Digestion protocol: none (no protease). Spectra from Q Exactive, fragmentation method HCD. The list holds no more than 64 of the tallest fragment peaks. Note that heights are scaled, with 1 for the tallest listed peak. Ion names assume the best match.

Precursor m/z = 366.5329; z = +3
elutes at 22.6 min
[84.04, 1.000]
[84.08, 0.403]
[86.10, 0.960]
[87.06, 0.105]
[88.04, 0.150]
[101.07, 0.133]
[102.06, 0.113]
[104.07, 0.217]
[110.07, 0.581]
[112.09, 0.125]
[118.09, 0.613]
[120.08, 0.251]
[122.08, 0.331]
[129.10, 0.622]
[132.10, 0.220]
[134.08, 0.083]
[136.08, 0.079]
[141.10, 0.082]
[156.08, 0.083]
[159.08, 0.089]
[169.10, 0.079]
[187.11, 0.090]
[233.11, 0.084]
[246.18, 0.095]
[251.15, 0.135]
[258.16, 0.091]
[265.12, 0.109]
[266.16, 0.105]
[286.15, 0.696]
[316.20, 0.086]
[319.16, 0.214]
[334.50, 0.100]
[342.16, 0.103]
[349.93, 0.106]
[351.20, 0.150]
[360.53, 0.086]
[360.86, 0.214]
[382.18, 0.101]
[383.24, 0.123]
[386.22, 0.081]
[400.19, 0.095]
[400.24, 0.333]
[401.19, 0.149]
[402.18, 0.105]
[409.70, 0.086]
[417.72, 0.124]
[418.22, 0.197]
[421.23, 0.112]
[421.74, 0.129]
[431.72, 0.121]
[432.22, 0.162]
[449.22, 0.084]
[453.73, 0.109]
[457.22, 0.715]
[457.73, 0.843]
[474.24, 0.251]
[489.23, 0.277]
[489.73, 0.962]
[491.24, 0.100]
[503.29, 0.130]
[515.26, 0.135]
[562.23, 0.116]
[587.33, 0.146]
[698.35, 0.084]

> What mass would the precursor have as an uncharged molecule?
1096.577 Da; that is (m/z − 1.00728) times 3.

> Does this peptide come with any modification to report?
No.

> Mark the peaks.
mz,ion
84.04,immonium E-H2O
84.08,immonium K-NH3
101.07,immonium Q
102.06,immonium E
110.07,immonium H
112.09,immonium R-NH3
118.09,y1
120.08,immonium F
246.18,y2
258.16,a2
286.15,b2
342.16,internal GFH
360.53,p-H2O^3+
360.86,p-NH3^3+
383.24,y3
587.33,y5
698.35,y6-NH3

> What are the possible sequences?
- REPQGFHKV | 0.99

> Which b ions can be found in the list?
b2.

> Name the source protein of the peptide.
Cation-independent mannose-6-phosphate receptor (IGF2R, P11717), residues 1286 to 1294.